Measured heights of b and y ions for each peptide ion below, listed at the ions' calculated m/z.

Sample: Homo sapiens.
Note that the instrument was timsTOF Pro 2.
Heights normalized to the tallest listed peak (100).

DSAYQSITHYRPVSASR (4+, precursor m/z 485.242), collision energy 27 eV
386.725 Th, 95 [y7++]
468.257 Th, 65 [y8++]
536.786 Th, 41 [y9++]
587.310 Th, 63 [y10++]
616.341 Th, 50 [y6+]
643.852 Th, 100 [y11++]
687.368 Th, 44 [y12++]
751.397 Th, 47 [y13++]
772.442 Th, 54 [y7+]

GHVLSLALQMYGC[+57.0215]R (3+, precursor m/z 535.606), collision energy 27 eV
392.171 Th, 52 [y3+]
396.242 Th, 67 [b8++]
494.272 Th, 27 [b5+]
555.234 Th, 97 [y4+]
678.393 Th, 62 [b7+]
686.275 Th, 100 [y5+]
791.477 Th, 38 [b8+]
814.333 Th, 59 [y6+]
919.536 Th, 34 [b9+]
927.418 Th, 39 [y7+]
998.455 Th, 23 [y8+]
1050.576 Th, 41 [b10+]

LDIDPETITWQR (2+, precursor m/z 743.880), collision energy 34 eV
342.202 Th, 62 [b3+]
457.229 Th, 100 [b4+]
554.282 Th, 73 [b5+]
590.305 Th, 95 [y4+]
703.389 Th, 98 [y5+]
804.436 Th, 61 [y6+]
897.456 Th, 58 [b8+]
1030.532 Th, 67 [y8+]
1145.559 Th, 23 [y9+]
1373.670 Th, 55 [y11+]

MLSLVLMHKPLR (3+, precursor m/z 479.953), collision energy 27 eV
245.132 Th, 92 [b2+]
288.203 Th, 56 [y2+]
385.256 Th, 96 [y3+]
391.229 Th, 90 [y6++]
447.771 Th, 72 [y7++]
497.305 Th, 27 [y8++]
513.351 Th, 100 [y4+]
527.301 Th, 94 [b9++]
553.847 Th, 90 [y9++]
597.363 Th, 65 [y10++]
650.410 Th, 58 [y5+]
653.905 Th, 76 [y11++]
657.400 Th, 48 [b6+]
781.450 Th, 67 [y6+]
894.534 Th, 51 [y7+]
993.603 Th, 34 [y8+]
1106.687 Th, 76 [y9+]

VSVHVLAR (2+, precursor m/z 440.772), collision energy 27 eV
359.240 Th, 51 [y3+]
423.235 Th, 71 [b4+]
458.309 Th, 37 [y4+]
522.303 Th, 39 [b5+]
595.367 Th, 100 [y5+]
694.436 Th, 65 [y6+]
781.468 Th, 54 [y7+]

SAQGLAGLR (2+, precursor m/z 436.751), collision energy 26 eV
345.224 Th, 34 [y3+]
416.262 Th, 71 [y4+]
529.346 Th, 25 [y5+]
586.367 Th, 100 [y6+]
698.383 Th, 48 [b8+]
714.426 Th, 70 [y7+]
785.463 Th, 52 [y8+]

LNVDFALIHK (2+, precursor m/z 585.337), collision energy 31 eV
228.134 Th, 15 [b2+]
284.172 Th, 18 [y2+]
397.256 Th, 53 [y3+]
442.230 Th, 41 [b4+]
510.340 Th, 31 [y4+]
581.377 Th, 64 [y5+]
589.298 Th, 26 [b5+]
660.335 Th, 21 [b6+]
728.445 Th, 23 [y6+]
773.419 Th, 13 [b7+]
843.472 Th, 100 [y7+]
942.541 Th, 82 [y8+]
1023.562 Th, 35 [b9+]
1056.584 Th, 29 [y9+]

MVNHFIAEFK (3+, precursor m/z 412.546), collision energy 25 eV
294.181 Th, 44 [y2+]
446.240 Th, 70 [y7++]
482.218 Th, 66 [b4+]
494.261 Th, 29 [y4+]
503.261 Th, 100 [y8++]
552.795 Th, 92 [y9++]
607.345 Th, 31 [y5+]
754.413 Th, 44 [y6+]
891.472 Th, 32 [y7+]
1005.515 Th, 35 [y8+]

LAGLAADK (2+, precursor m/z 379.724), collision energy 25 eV
242.150 Th, 57 [b3+]
262.140 Th, 65 [y2+]
404.214 Th, 100 [y4+]
517.298 Th, 56 [y5+]
574.320 Th, 43 [y6+]

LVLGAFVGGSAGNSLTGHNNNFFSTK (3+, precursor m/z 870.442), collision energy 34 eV
454.302 Th, 69 [b5+]
601.371 Th, 55 [b6+]
700.439 Th, 13 [b7+]
757.461 Th, 38 [b8+]
898.422 Th, 61 [y17++]
901.514 Th, 86 [b10+]
926.932 Th, 80 [y18++]
955.443 Th, 96 [y19++]
1004.977 Th, 22 [y20++]
1078.511 Th, 65 [y21++]
1114.030 Th, 100 [y22++]
1142.541 Th, 80 [y23++]
1165.538 Th, 7 [y10+]
1199.083 Th, 61 [y24++]
1637.767 Th, 46 [y15+]

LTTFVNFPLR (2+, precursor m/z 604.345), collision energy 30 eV
316.187 Th, 37 [b3+]
385.256 Th, 43 [y3+]
463.255 Th, 50 [b4+]
532.324 Th, 38 [y4+]
562.324 Th, 30 [b5+]
646.367 Th, 61 [y5+]
745.436 Th, 100 [y6+]
892.504 Th, 33 [y7+]
993.552 Th, 29 [y8+]
1094.599 Th, 26 [y9+]